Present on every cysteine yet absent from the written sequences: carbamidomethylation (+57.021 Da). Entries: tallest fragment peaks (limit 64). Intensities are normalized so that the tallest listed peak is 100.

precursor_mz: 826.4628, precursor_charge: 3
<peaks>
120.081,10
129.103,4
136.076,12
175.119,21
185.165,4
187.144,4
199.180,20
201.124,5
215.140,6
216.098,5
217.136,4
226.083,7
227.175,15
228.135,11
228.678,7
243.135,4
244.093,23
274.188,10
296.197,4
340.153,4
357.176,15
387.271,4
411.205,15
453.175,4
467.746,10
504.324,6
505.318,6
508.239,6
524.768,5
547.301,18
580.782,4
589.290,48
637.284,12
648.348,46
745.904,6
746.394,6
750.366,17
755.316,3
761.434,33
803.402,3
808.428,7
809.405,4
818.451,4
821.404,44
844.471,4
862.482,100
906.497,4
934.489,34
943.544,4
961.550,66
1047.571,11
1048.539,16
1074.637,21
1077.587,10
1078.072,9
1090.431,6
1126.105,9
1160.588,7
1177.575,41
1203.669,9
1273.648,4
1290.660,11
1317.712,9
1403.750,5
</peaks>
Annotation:
175.119 → y1
274.188 → y2
387.271 → y3
547.301 → y4
648.348 → y5
761.434 → y6
862.482 → y7
961.550 → y8
1074.637 → y9
1203.669 → y10
1317.712 → y11
1077.587 → y19^2
1126.105 → y20^2
227.175 → b2
1047.571 → b10
1403.750 → b13
844.471 → y7-H2O
943.544 → y8-H2O
199.180 → a2
187.144 → int(TL-CO)
201.124 → int(VT)
215.140 → int(TL)
216.098 → int(NE-CO)
226.083 → int(NE-H2O)
228.135 → int(LN)
243.135 → int(EL)
244.093 → int(NE)
357.176 → int(LNE)
508.239 → int(PPPSE)
637.284 → int(PPPSEE)
Proposed peptide: LLPPPSEELALNELVTLTCLVR (probable)
PTMs: only the fixed ones | Formula: C111H189N27O34S | Monoisotopic mass: 2476.3611 Da | Cleavages seen: 14 of 21 | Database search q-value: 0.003 | Precursor neutral mass: 2476.367 Da | Stretches of unproven order: P4-A10

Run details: The sample was digested using trypsin. Fragmentation: HCD; instrument: Q Exactive HF.